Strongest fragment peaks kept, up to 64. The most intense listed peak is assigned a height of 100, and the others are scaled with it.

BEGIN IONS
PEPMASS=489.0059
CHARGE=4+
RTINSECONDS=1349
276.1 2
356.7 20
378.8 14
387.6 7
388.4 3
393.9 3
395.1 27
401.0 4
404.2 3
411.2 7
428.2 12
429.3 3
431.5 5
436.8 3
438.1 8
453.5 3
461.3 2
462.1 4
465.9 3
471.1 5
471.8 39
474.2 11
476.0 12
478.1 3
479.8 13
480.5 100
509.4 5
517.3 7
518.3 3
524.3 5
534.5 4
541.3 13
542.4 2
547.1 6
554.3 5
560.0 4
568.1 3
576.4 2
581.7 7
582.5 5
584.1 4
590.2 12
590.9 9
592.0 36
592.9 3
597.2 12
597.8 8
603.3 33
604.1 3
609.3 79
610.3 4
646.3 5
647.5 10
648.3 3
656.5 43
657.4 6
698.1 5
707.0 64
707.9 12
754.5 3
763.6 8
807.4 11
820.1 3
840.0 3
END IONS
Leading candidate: KGELLTEDRHQELQEK
ID confidence: confident
Alternative assignments: none
Molecular formula: C82H137N25O30
Precursor mass error: -0.9 ppm
Bonds covered: 11 of 15
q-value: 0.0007
Stretches of unproven order: G2-L4, R9-Q11
Labelled peaks:
ion	m/z
y2	276.1
y8+++	356.7
y9+++	395.1
y3	404.2
b4	428.2
b4 iso1	429.3
y10+++	438.1
y11+++	471.8
b12+++	479.8
y4	517.3
y4 iso1	518.3
b5	541.3
b5 iso1	542.4
b10++ or y14+++	590.2
y9++	592.0
b15+++	603.3
y15+++	609.3
y5	646.3
y10-H2O++	647.5
y10++	656.5
y11++	707.0

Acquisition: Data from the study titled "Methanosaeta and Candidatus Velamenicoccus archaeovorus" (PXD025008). Sample details: run type: fraction series; organism: Methanosaeta and Candidatus Velamenicoccus archaeovorus (enrichment culture); material: cells; medium: methanogenic medium with limonene as carbon source; extract: 10 000 S pellet (10kS cells); fraction: gel slice 01. The peptides come from proteins digested with trypsin. The instrument was LTQ Orbitrap Velos, and the fragmentation method was CID. Fragment tolerance: 0.5 m/z.